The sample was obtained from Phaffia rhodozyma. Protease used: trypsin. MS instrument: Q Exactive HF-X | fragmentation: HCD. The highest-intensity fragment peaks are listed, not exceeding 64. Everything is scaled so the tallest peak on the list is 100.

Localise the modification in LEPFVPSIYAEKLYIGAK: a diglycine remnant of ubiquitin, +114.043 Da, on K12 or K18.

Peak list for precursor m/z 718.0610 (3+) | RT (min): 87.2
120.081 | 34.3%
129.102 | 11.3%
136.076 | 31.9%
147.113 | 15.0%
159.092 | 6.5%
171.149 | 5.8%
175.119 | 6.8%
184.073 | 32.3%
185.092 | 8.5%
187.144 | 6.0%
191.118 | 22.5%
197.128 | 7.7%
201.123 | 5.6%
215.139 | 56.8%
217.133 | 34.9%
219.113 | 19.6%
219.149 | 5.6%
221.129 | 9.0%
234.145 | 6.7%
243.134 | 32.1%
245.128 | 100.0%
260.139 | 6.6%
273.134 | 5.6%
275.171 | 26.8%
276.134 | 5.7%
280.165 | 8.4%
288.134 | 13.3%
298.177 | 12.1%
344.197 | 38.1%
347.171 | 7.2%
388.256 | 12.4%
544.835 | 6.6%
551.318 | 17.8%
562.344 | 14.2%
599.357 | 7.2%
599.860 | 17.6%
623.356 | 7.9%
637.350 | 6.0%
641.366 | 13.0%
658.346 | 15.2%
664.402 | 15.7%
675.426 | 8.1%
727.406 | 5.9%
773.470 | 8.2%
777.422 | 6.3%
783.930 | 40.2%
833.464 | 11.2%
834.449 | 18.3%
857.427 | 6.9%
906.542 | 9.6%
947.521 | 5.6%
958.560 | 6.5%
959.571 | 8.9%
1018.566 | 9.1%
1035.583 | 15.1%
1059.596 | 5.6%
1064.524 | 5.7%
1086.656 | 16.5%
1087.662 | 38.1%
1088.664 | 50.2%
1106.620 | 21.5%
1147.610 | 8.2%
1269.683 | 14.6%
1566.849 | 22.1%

Assigned site K12: LEPFVPSIYAEK(gg)LYIGAK. y3 at 275.171, y5 at 551.318 and y6 at 664.402 can be explained by K12 but not by K18.

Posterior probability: 99%
Peak annotations: imm. F (120.081); y1-H2O (129.102); imm. Y (136.076); y1 (147.113); y2-NH3 (201.123); a2 (215.139); b2 (243.134); y3 (275.171); int(PSI-H2O) (280.165); int(PSI) (298.177); int(PFV) (344.197); y4 (388.256); y5 (551.318); y16+++ (637.350); int(PFVPSI) (641.366); y6 (664.402); y13++ (783.930); y14++ (833.464); y7 (906.542); y8 (1035.583); y9 (1106.620); y10 (1269.683); y13 (1566.849)